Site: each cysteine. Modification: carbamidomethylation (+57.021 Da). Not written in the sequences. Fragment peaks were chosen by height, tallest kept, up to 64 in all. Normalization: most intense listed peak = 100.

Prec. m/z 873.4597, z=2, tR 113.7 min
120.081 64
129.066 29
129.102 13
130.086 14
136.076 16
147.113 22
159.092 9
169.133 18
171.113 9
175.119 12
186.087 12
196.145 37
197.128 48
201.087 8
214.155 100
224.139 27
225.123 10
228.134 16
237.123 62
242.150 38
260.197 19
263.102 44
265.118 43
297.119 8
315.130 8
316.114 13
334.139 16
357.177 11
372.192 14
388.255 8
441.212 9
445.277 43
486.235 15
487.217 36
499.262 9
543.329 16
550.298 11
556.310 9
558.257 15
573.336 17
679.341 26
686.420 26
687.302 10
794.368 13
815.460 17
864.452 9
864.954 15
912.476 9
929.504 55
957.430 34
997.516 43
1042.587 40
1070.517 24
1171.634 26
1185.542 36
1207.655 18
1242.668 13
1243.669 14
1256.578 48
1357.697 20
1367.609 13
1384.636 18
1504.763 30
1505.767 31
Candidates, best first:
* QIFDAEINELQGQIK (confidence 99%)
Mods: none
Elemental formula: C77H124N20O26
Precursor error: +3.0 ppm
Assigned peaks: imm F (120.081); y(1)-H2O (129.102); y(1)-NH3 (130.086); y(1) (147.113); QG internal (186.087); AE internal (201.087); a(2) (214.155); b(2)-H2O (224.139); b(2)-NH3 (225.123); IN internal (228.134); b(2) (242.150); y(2) (260.197); FD internal (263.102); DAE internal (316.114); FDA internal (334.139); EIN internal (357.177); b(3)-NH3 (372.192); y(3) (388.255); y(4) (445.277); b(4)-H2O (486.235); b(4)-NH3 (487.217); y(5)-NH3 (556.310); b(5)-NH3 (558.257); y(5) (573.336); y(6) (686.420); b(6)-NH3 (687.302); y(7) (815.460); precursor-H2O(2+) (864.452); precursor-H2O(2+)+i (864.954); y(8)-NH3 (912.476); y(8) (929.504); y(9) (1042.587); y(10) (1171.634); y(11) (1242.668); y(11)+i (1243.669); y(12) (1357.697); y(13) (1504.763); y(13)+i (1505.767)
Apparently also in the isolation window: TYVQADIYDEFVER, charge 2, m/z 874.41; its peaks: y(1) (175.119); b(2) (265.118); y(4) (550.298); y(5) (679.341); y(6) (794.368); y(7) (957.430); y(8) (1070.517); y(9) (1185.542); y(10) (1256.578); y(11) (1384.636)

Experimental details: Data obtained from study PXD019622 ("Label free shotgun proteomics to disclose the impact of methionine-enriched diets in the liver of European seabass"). Derived from Dicentrarchus labrax. Recorded for this sample: material: liver; time: 85 days of feeding. The digest was prepared with trypsin. MS/MS acquired on Q Exactive.